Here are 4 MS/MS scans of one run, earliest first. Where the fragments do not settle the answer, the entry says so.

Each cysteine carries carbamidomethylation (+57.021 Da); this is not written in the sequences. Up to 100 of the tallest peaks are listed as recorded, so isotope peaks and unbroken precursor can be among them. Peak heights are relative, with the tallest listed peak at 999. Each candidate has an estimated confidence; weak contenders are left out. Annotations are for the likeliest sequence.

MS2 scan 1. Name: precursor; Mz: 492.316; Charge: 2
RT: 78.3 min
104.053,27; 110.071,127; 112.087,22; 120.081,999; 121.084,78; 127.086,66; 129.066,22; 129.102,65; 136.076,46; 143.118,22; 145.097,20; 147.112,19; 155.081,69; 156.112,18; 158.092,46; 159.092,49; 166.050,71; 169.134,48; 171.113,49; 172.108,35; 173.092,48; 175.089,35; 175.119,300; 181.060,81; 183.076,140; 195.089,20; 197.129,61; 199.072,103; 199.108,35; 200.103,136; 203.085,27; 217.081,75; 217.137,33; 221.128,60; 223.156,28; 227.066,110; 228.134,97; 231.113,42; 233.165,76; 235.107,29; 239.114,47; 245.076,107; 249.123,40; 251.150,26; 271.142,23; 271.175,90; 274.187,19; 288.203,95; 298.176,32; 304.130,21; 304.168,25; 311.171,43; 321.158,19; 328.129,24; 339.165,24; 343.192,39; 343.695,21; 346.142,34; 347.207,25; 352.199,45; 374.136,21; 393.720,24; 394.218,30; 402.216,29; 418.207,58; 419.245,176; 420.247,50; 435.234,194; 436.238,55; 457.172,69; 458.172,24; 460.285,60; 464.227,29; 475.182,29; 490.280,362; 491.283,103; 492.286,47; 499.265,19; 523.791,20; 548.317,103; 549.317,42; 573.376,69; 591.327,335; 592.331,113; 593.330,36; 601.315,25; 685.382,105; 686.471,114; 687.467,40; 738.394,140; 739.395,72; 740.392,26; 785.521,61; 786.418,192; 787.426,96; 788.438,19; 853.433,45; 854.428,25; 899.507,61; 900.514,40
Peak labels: 175.119 is y1 +R | 347.207 is y3 +TA | 460.285 is y4 +L | 573.376 is y5 +I | 785.521 is y7 +VL | 199.108 is b2 +TP | 298.176 is b3 +V | 158.092 is y1-NH3 | 171.113 is a2 | 112.087 is Imm-R-NH3
Shortlist: {"TPVLILTAR": 0.45, "TPVIILTAR": 0.45}

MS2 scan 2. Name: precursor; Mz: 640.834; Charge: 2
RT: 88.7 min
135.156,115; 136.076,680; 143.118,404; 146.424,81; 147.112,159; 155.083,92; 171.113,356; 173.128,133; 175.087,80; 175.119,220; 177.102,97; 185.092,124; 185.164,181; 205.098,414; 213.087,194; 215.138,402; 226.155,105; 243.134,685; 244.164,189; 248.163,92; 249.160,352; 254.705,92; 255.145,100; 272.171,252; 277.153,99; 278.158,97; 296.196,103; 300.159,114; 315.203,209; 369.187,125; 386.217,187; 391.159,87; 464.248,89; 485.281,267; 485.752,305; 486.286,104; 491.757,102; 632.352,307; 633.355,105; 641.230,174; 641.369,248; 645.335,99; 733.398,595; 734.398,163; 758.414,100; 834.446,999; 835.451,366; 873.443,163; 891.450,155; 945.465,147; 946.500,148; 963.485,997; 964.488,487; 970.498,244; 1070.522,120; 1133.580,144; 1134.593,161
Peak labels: 175.119 is y1 +R | 272.171 is y2 +P | 386.217 is y3 +N | 485.281 is y4 +V | 632.352 is y5 +F | 733.398 is y6 +T | 834.446 is y7 +T | 963.485 is y8 +E | 1133.580 is y10 +GI | 205.098 is b2 +FG | 255.145 is y2-NH3 | 369.187 is y3-NH3 | 177.102 is a2 | 143.118 is int(GI-CO) | 171.113 is int(GI) | 215.138 is int(IE-CO) | 243.134 is int(IE) | 486.286 is y4 isotope | 633.355 is y5 isotope | 734.398 is y6 isotope | 835.451 is y7 isotope | 964.488 is y8 isotope | 1134.593 is y10 isotope
Shortlist: {"FGIETTFVNPR": 0.99}
Mods: none | Intensity explained: 59% | Bond coverage: 10 of 10 | From protein: O-Acetylhomoserine sulfhydrylase (metY, Q1LPA6) | Taxon: Cupriavidus metallidurans | Residues the ladder does not order: none

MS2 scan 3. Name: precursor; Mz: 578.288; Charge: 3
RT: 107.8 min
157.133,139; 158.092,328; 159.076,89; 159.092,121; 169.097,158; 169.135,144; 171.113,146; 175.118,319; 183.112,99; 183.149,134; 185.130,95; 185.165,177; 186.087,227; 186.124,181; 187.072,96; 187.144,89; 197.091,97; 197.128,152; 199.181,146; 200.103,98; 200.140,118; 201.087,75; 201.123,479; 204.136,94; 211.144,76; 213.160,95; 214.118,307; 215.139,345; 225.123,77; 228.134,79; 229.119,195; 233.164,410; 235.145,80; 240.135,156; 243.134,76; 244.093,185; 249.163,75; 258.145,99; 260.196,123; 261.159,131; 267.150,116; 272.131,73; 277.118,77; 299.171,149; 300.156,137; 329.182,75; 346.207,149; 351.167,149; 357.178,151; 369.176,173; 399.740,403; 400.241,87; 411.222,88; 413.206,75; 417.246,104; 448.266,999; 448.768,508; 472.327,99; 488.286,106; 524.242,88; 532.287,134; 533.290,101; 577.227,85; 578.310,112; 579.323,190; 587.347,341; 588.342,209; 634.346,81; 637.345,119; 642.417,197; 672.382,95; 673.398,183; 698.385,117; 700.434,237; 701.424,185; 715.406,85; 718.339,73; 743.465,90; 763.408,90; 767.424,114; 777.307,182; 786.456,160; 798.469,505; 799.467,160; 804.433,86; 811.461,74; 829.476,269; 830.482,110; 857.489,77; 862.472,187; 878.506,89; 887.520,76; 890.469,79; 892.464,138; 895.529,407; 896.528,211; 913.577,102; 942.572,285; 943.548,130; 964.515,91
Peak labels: 346.207 is y3 +AQK | 417.246 is y4 +A | 488.286 is y5 +A | 587.347 is y6 +V | 715.406 is y7 +Q | 786.456 is y8 +A | 857.489 is y9 +A | 244.093 is b2 +QD | 777.307 is b7 | 258.145 is y2-NH3 | 329.182 is y3-NH3 | 698.385 is y7-NH3
Shortlist: {"QDDFAAEVAAQVAAAQK": 0.85}
Mods: none | Intensity explained: 10% | Bond coverage: 9 of 16 | From protein: Elongation factor Ts (tsf, Q1LNF7) | Taxon: Cupriavidus metallidurans | Residues the ladder does not order: Q1-D2, D3-E7, A15-K17

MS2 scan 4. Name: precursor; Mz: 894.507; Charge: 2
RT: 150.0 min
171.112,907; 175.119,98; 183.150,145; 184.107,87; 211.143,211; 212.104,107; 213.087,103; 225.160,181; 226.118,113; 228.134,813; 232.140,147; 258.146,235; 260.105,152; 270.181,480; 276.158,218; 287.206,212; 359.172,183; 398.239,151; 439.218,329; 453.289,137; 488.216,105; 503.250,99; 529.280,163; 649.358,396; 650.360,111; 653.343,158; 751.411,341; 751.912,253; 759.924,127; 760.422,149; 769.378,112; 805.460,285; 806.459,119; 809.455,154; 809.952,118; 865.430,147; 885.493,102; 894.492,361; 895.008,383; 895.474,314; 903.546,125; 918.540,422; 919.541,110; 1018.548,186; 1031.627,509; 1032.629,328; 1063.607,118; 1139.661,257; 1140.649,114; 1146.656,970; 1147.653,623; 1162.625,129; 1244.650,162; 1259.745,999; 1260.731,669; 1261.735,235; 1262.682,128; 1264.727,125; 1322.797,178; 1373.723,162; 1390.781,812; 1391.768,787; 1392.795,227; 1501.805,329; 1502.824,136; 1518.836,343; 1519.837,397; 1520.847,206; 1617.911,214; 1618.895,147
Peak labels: 276.158 is y2 +EK | 439.218 is y3 +Y | 649.358 is y5 +PI | 805.460 is y6 +R | 918.540 is y7 +L | 1031.627 is y8 +L | 1146.656 is y9 +D | 1259.745 is y10 +L | 1390.781 is y11 +M | 1518.836 is y12 +Q | 759.924 is y12++ | 1617.911 is y13 +V | 809.455 is y13++ | 171.112 is b2 +GI | 270.181 is b3 +V | 398.239 is b4 +Q | 529.280 is b5 +M | 1139.661 is b10 | 258.146 is y2-H2O | 1501.805 is y12-NH3 | 751.411 is y12-NH3++ | 885.493 is parent-H2O++ | 183.150 is int(PI-CO) | 211.143 is int(PI) | 228.134 is int(VQ) | 260.105 is int(QM) | 359.172 is int(VQM) | 488.216 is int(QMLD) | 503.250 is int(PIYE) | 650.360 is y5 isotope | 751.912 is y12-NH3++ isotope | 760.422 is y12++ isotope | 806.459 is y6 isotope | 809.952 is y13++ isotope | 919.541 is y7 isotope | 1032.629 is y8 isotope | 1147.653 is y9 isotope | 1519.837 is y12 isotope | 1520.847 is y12 2nd isotope
Shortlist: {"GIVQMLDLLRPIYEK": 0.99}
Mods: none | Intensity explained: 67% | Bond coverage: 11 of 14 | From protein: S-adenosylmethionine synthase (metK, Q1LS34) | Taxon: Cupriavidus metallidurans | Residues the ladder does not order: G1-I2, P11-I12, E14-K15

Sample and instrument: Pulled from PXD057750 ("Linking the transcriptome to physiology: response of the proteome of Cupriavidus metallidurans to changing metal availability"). This one is from Cupriavidus metallidurans CH34. Conditions of this sample: medium: Tris-buffered mineral salt medium with sodium gluconate. Proteolysis: trypsin. Setup: Orbitrap Exploris 480, HCD.